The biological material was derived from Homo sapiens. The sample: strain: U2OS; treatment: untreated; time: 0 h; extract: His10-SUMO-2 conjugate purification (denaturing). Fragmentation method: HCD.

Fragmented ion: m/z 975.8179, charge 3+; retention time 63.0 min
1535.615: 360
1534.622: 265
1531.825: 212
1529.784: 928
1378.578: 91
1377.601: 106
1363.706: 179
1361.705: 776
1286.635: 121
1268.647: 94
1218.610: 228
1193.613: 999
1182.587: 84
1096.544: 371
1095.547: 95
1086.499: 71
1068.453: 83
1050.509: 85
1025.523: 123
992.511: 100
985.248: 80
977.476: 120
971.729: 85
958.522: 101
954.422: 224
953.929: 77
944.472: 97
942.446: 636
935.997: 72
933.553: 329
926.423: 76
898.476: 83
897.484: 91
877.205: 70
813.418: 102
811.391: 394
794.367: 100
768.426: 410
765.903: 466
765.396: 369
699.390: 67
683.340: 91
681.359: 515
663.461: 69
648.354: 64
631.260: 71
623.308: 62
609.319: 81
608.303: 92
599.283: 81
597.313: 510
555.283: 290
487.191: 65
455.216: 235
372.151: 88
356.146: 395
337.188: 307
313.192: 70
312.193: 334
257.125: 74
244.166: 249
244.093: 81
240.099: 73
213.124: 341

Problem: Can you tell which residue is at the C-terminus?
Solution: K, that is, lysine.

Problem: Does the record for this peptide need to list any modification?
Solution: Yes, it is modified: acetylation on the N-terminus.

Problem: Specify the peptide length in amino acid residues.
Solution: Its length is 27 residues.

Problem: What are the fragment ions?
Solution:
- 244.166: y2 +PK
- 768.426: y7
- 897.484: y8 +E
- 1025.523: y9 +Q
- 1096.544: y10 +A
- 1193.613: y11 +P
- 597.313: y11²⁺
- 1361.705: y13 +PA
- 681.359: y13²⁺
- 1529.784: y15 +PA
- 765.396: y15²⁺
- 992.511: y19²⁺
- 213.124: b2 +[Acetyl]-AV
- 312.193: b3 +V
- 555.283: b5 +NE
- 683.340: b6 +Q
- 811.391: b7 +Q
- 942.446: b8 +M
- 794.367: b7-NH3
- 244.093: NE internal
- 257.125: QQ internal
- 337.188: PAPA internal
- 356.146: PEE internal
- 372.151: NEQ internal
- 455.216: PEEV internal
- 487.191: MPEE internal
- 623.308: PEEVPA internal
- 765.903: y15²⁺ isotope

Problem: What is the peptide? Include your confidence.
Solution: [Acetyl]-AVVNEQQMPEEVPAPAPAQEPVQEAPK
ID confidence: 0.99
Other possibilities: none in contention